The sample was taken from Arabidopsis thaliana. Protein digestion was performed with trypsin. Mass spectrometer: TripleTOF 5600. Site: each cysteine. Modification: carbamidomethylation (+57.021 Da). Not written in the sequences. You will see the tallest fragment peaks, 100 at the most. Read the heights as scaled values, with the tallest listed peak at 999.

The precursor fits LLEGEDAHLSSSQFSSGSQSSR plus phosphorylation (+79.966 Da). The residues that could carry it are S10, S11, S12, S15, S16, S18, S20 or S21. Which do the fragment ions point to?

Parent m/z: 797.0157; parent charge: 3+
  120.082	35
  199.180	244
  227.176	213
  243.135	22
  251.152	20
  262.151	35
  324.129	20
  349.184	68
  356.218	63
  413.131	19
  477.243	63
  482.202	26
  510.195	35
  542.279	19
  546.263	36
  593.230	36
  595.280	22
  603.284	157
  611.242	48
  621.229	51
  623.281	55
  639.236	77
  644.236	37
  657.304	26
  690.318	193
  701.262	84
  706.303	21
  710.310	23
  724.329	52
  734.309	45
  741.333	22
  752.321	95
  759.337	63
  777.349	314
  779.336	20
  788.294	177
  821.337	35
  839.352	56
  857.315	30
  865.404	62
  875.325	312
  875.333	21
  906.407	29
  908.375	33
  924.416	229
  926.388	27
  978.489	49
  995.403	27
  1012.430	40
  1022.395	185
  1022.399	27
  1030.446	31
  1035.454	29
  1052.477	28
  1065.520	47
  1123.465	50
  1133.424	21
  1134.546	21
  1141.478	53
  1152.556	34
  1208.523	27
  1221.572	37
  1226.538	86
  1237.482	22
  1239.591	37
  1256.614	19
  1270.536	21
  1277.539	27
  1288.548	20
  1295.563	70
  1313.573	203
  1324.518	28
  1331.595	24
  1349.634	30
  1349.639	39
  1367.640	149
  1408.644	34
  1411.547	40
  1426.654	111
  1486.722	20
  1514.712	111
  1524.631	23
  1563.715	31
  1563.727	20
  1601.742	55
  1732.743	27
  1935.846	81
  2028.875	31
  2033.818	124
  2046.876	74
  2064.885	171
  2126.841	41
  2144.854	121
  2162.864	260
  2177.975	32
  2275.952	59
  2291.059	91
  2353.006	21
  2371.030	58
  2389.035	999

S18, not S16, is consistent with y5 at 644.236 and y6 at 701.262. Compatible with y3 at 349.184 and y4 at 477.243: S18. Not compatible: S20. Modification at S18 explains y6 at 701.262, y7 at 788.294 and b15 at 1601.742; modification at S15 does not. With the modification at S18, the peptide reads LLEGEDAHLSSSQFSSGS(ph)QSSR.

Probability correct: 0.99
Marked peaks: parent at 2389.035, y8-H3PO4 at 777.349, y8 at 875.325, y20 at 2162.864, a2 at 199.180, y9-H3PO4 at 924.416, b2 at 227.176, y13-H3PO4 at 1313.573, y7-H3PO4 at 690.318, y9 at 1022.395, y7 at 788.294, y20-H3PO4 at 2064.885, y6-H3PO4 at 603.284, b13 at 1367.640, y19 at 2033.818, y20-H2O at 2144.854, y14-H3PO4 at 1426.654, b14 at 1514.712, y12-H3PO4 at 1226.538, y6 at 701.262, y19-H3PO4 at 1935.846, y3 at 349.184, y4 at 477.243, b3 at 356.218, b8 at 865.404, y21 at 2275.952, b15 at 1601.742, b9 at 978.489, b10 at 1065.520, y13 at 1411.547, b12 at 1239.591, b12-H2O at 1221.572, y5 at 644.236, y5-H3PO4 at 546.263, y2 at 262.151, imm F at 120.082, b11 at 1152.556, y21-H3PO4 at 2177.975, y15-H3PO4 at 1563.715, b13-H2O at 1349.634, y8-H2O at 857.315, y10-H3PO4 at 1052.477, y12 at 1324.518, y16 at 1732.743, b6 at 657.304, y14 at 1524.631, internal LE at 243.135, y11 at 1237.482, b11-H2O at 1134.546, y10-NH3 at 1133.424, internal DAH at 324.129, a14 at 1486.722, internal HL at 251.152, b5 at 542.279